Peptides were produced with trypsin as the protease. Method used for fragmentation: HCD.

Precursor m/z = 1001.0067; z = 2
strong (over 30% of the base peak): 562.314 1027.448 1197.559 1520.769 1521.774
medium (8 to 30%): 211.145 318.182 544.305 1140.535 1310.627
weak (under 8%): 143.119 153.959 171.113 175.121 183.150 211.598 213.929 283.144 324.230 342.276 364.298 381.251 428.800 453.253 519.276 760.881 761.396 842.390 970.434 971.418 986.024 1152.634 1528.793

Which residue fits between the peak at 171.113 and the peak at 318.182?
The spacing comes out at 147.069. That corresponds to phenylalanine (F), residue mass 147.068.

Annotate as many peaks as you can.
175.121 is y1+ +R, 970.434 is y8+, 1027.448 is y9+ +G, 1140.535 is y10+ +L, 1197.559 is y11+ +G, 1310.627 is y12+ +L, 1520.769 is y14+ +PL, 760.881 is y14++, 171.113 is b2+ +AV, 318.182 is b3+ +F, 143.119 is a2+, 183.150 is int PL-CO, 211.145 is int PL, 324.230 is int PLL, 381.251 is int PLLG, 1521.774 is y14+ 13C

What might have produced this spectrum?
AVFYPLLGLGGAVNMC(+57.02)YR
Estimated probability: 0.99

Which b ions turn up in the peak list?
b2 and b3.